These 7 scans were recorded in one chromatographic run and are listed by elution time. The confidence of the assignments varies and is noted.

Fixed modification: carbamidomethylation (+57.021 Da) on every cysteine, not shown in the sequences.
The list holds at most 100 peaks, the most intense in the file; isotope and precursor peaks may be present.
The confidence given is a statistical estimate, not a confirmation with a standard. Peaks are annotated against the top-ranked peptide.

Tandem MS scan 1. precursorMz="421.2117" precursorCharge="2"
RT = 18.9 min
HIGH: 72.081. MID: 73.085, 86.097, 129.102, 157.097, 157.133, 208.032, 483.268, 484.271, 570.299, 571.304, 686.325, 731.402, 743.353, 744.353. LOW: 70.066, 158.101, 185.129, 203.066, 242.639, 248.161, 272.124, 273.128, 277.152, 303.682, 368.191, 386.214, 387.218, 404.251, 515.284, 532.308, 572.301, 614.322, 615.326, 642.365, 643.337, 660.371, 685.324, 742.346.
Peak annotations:
mz,ion
70.066,Imm-P
72.081,Imm-V
73.085,Imm-V isotope
129.102,a2
157.097,b2
158.101,b2 isotope
203.066,DS internal
272.124,b3
386.214,y4
387.218,y4 isotope
483.268,y5
570.299,y6
685.324,y7
742.346,y8
Ranking:
1. VGDSPGGPR 99%
Bond coverage: 5 of 8
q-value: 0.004
Termini: one end was not made by the enzyme

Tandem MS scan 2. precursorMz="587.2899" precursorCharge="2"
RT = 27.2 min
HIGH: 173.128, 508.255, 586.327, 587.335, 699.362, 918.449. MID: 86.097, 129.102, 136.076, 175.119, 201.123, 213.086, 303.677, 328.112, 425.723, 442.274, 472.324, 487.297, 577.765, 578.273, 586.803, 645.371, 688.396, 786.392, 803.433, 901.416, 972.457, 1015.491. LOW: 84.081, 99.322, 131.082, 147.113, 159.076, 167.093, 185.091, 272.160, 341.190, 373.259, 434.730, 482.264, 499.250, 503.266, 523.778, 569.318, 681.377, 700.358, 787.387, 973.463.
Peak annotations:
mz,ion
86.097,Imm-L/I
173.128,a2
175.119,y1
185.091,SP internal
201.123,b2
272.160,b3
442.274,y4
578.273,prec-NH3^2
699.362,y6
786.392,y7
901.416,y8
972.457,y9
973.463,y9 isotope
Ranking:
1. SLADSPCPVAR as its M+1 isotope 99%
Bond coverage: 6 of 10
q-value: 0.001

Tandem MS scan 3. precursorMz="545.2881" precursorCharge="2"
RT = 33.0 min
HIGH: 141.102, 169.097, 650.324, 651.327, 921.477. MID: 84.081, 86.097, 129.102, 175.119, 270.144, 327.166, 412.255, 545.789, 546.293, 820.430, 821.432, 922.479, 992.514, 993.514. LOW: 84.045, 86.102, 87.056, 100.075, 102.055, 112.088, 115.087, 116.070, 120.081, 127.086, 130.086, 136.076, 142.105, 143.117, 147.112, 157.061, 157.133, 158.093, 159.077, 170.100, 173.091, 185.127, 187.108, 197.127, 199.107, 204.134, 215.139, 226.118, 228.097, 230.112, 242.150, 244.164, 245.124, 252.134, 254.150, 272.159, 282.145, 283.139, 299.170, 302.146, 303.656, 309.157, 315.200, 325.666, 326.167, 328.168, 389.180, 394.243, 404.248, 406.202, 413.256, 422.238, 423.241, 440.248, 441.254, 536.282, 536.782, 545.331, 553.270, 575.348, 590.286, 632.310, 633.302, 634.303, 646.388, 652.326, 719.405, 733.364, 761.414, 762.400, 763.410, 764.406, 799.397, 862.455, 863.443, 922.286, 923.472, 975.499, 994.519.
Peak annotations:
mz,ion
86.097,Imm-L/I
112.088,Imm-R-NH3
120.081,Imm-F
141.102,a2
142.105,a2 isotope
158.093,y1-NH3
159.077,TG internal
169.097,b2
170.100,b2 isotope
173.091,AT internal
175.119,y1
230.112,ATG internal
242.150,a3
245.124,y2-NH3
252.134,b3-H2O
254.150,TGL-H2O internal
270.144,b3
272.159,TGL internal
299.170,a4
309.157,b4-H2O
325.666,y6^2
326.167,y6^2 isotope
327.166,b4
328.168,b4 isotope
389.180,y4-NH3
406.202,y4
412.255,a5
413.256,a5 isotope
422.238,b5-H2O
423.241,b5-H2O isotope
440.248,b5
441.254,b5 isotope
536.282,prec-H2O^2
536.782,prec-H2O^2 isotope
553.270,y5
632.310,y6-H2O
633.302,y6-NH3
634.303,y6-NH3 isotope
650.324,y6
651.327,y6 isotope
652.326,y6 2nd isotope
763.410,y7
820.430,y8
821.432,y8 isotope
921.477,y9
922.479,y9 isotope
992.514,y10
993.514,y10 isotope
994.519,y10 2nd isotope
Ranking:
1. PATGLPFGSSR 99%
Bond coverage: 8 of 10
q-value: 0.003
Termini: one end was not made by the enzyme

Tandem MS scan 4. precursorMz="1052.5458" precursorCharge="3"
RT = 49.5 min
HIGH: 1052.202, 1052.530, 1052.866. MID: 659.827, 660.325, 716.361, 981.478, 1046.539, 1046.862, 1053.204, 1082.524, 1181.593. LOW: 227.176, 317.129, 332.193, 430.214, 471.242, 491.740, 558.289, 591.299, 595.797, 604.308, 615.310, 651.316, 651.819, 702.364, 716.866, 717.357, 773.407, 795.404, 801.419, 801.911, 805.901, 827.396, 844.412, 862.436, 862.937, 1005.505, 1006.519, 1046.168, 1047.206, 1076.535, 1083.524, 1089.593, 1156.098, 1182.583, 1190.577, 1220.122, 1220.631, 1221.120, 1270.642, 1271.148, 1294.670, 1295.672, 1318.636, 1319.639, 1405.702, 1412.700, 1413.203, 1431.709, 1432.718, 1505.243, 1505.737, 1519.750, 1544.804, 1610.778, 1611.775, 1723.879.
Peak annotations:
mz,ion
227.176,IL internal
317.129,GMQ internal
332.193,y3
430.214,LGMQ internal
558.289,y5
591.299,y11^2
595.797,b10^2
615.310,y6
651.316,b11-NH3^2
651.819,b11-NH3^2 isotope
659.827,b11^2
660.325,b11^2 isotope
716.361,y7
717.357,y7 isotope
801.419,b14^2
805.901,y15^2
827.396,y8-NH3
844.412,y8
862.436,y16^2
862.937,y16^2 isotope
981.478,y9
1005.505,b8
1046.539,prec-NH3^3
1052.202,prec^3
1052.530,prec^3 isotope
1052.866,prec^3 2nd isotope
1053.204,prec^3 3rd isotope
1076.535,b9
1082.524,y10
1083.524,y10 isotope
1156.098,b20^2
1181.593,y11
1190.577,b10
1220.122,b21^2
1220.631,b21^2 isotope
1270.642,b22^2
1271.148,b22^2 isotope
1294.670,y12
1295.672,y12 isotope
1318.636,b11
1319.639,b11 isotope
1405.702,y13-NH3
1431.709,b12
1432.718,b12 isotope
1544.804,b13
1610.778,y15
1611.775,y15 isotope
1723.879,y16
Ranking:
1. SIEQVREYANQILGMQLVTHQTGPEGQK as its M+1 isotope 99%
Bond coverage: 16 of 27
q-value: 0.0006

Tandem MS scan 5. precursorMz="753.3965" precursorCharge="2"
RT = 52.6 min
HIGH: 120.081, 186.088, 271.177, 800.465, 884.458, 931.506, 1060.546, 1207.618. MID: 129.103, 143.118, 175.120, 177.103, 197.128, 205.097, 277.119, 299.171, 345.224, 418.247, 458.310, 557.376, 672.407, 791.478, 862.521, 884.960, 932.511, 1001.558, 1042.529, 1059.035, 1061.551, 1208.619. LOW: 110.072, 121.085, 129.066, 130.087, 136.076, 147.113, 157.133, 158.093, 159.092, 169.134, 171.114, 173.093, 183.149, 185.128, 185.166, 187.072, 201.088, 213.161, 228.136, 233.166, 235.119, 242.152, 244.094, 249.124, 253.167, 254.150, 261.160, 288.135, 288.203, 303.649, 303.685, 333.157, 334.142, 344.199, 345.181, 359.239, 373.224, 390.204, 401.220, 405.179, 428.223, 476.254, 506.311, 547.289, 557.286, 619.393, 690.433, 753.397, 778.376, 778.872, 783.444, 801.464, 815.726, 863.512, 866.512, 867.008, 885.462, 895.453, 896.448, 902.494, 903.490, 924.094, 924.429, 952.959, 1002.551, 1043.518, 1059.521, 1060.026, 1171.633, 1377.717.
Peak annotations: -
Ranking: unassigned

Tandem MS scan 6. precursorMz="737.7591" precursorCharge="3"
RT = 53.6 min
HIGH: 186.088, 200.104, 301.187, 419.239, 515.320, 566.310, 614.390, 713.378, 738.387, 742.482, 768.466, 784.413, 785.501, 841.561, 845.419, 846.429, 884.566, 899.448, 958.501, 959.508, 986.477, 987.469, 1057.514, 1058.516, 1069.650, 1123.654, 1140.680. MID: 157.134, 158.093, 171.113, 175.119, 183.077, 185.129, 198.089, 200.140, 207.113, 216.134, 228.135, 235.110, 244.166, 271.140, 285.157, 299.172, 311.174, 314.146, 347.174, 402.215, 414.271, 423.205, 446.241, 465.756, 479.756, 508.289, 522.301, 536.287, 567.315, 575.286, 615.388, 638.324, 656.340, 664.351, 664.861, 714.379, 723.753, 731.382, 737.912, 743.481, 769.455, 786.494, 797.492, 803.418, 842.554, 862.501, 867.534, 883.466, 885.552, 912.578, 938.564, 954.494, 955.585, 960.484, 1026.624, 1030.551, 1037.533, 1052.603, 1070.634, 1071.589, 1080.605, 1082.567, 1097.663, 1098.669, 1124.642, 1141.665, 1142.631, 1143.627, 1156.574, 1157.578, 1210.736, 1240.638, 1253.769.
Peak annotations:
mz,ion
157.134,LA-CO internal
158.093,AN-CO internal
171.113,AV internal
185.129,LA internal
186.088,AN internal
200.140,NI-CO internal
216.134,b2
228.135,NI internal
244.166,y2
271.140,GVN internal
285.157,NAV internal
299.172,LAN internal
301.187,y3
347.174,b3
414.271,y4
423.205,b8^2
446.241,b4
479.756,b9^2
515.320,y5
536.287,b10^2
575.286,b5
614.390,y6
615.388,y6 isotope
664.351,b13^2
713.378,b7-H2O
714.379,b7-H2O isotope
731.382,b7
768.466,y7-NH3
785.501,y7
845.419,b8
846.429,b8 isotope
867.534,y8-NH3
884.566,y8
938.564,y9-NH3
955.585,y9
958.501,b9
959.508,b9 isotope
1052.603,y10-NH3
1069.650,y10
1071.589,b10
1123.654,y11-NH3
1140.680,y11
1142.631,b11
1143.627,b11 isotope
1253.769,y12
Ranking:
1. SKMVEGVNILANAVK[+43.0058]VTLGPK 90%
Bond coverage: 17 of 20
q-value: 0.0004

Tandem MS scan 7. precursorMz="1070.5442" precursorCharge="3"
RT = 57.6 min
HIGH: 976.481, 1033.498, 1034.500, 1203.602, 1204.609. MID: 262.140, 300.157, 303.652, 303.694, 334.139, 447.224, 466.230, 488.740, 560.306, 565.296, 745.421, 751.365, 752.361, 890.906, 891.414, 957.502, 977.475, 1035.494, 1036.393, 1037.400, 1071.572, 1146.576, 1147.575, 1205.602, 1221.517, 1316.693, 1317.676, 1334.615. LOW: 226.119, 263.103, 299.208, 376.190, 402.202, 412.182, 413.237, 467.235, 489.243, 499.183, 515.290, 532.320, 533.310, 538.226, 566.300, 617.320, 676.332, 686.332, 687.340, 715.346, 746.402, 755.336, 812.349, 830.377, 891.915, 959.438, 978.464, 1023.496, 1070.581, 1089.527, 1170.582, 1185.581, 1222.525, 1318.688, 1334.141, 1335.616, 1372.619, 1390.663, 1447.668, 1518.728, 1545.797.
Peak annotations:
mz,ion
226.119,PQ internal
262.140,y2
263.103,FD internal
299.208,LGK internal
300.157,GEL internal
334.139,b3
376.190,y7^2
412.182,PQGE internal
413.237,b8-NH3^2
447.224,b4
466.230,y4
467.235,y4 isotope
488.740,y9^2
489.243,y9^2 isotope
560.306,b5
565.296,y5
566.300,y5 isotope
617.320,b6
676.332,y6-H2O
686.332,b15^2
745.421,b7
751.365,y7
752.361,y7 isotope
890.906,b18^2
891.414,b18^2 isotope
891.915,b18^2 2nd isotope
957.502,b9
959.438,y9-NH3
976.481,y9
1023.496,b21-H2O^2
1033.498,y10
1034.500,y10 isotope
1089.527,y22-H2O^2
1146.576,y11
1147.575,y11 isotope
1185.581,y12-H2O
1203.602,y12
1204.609,y12 isotope
1316.693,y13
1518.728,b16
Ranking:
1. FGELLGKPN[+0.9840]GGGDAGFFDLLGLGPQGEVGFDK 90%
Bond coverage: 18 of 31
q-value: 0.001

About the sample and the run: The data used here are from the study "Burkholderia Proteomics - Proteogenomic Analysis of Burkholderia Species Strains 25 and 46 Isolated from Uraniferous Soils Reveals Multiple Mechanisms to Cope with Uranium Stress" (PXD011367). Organism(s): Burkholderia sp. H5.7(2011). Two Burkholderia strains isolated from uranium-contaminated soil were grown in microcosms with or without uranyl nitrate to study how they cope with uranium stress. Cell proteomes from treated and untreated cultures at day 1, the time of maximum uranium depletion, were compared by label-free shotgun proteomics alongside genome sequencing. Conditions of this sample: strain: SRS-46; genome: SAMN08567954; material: cells; treatment: untreated (no uranium); dose: 0 µM uranium; time: 1 day; medium: 4 M medium with 0.04% yeast extract. The peptides result from digestion with trypsin. Measurements were performed with Q Exactive as the instrument.